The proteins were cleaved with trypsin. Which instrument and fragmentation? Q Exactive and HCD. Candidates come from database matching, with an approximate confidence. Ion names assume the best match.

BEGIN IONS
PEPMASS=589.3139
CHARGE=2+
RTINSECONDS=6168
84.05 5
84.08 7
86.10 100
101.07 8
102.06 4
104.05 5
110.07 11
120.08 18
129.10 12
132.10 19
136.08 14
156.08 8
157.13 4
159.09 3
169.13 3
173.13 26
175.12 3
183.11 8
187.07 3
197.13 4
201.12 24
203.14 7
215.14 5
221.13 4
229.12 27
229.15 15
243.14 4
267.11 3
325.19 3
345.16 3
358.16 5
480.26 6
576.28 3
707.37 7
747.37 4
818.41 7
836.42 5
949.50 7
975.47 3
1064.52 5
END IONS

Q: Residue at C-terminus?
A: Leucine or isoleucine (L/I)

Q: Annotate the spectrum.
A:
84.05  immonium E-H2O
84.08  immonium K-NH3
86.10  immonium L/I
102.06  immonium E
120.08  immonium F
132.10  y1
187.07  DA internal
201.12  a2
203.14  y2
215.14  LE-CO internal
229.12  b2
243.14  LE internal
358.16  DLE internal
707.37  y6
818.41  y7-H2O
836.42  y7
949.50  y8
975.47  b8
1064.52  y9

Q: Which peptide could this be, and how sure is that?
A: LDLENKFDAL
How sure: 0.99

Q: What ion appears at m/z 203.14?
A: What appears at m/z 203.14 is y2, namely the last 2 residues (AL), charge 1+.

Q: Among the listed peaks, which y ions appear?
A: y1, y2, y6, y7, y8 and y9.